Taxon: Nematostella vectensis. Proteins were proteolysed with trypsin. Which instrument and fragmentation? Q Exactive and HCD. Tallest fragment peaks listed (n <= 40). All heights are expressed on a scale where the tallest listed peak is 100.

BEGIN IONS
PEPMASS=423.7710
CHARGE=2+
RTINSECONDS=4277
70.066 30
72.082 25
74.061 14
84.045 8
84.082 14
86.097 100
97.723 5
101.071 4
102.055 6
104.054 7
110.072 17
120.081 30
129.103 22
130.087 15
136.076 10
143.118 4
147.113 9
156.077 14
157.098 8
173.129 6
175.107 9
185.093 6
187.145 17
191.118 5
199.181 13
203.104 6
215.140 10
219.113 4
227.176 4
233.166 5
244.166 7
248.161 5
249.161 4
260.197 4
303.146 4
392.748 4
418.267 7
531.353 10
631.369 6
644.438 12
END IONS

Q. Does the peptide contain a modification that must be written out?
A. No, none.

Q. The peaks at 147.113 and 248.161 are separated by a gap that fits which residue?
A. For a gap of 101.048, the match is threonine (T), with residue mass 101.048.

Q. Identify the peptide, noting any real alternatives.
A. TTLLGLTK (prob. 99%)

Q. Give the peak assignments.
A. 74.061 (a1); 84.082 (Imm-K-NH3); 86.097 (Imm-L/I); 129.103 (y1-H2O); 130.087 (y1-NH3); 147.113 (y1); 175.107 (a2); 185.093 (b2-H2O); 203.104 (b2); 248.161 (y2); 418.267 (y4); 531.353 (y5); 644.438 (y6)

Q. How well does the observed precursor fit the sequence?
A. Using the theoretical m/z of 423.7684, one obtains an error of +6.2 ppm.

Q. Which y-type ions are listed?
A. y1, y2, y4, y5 and y6.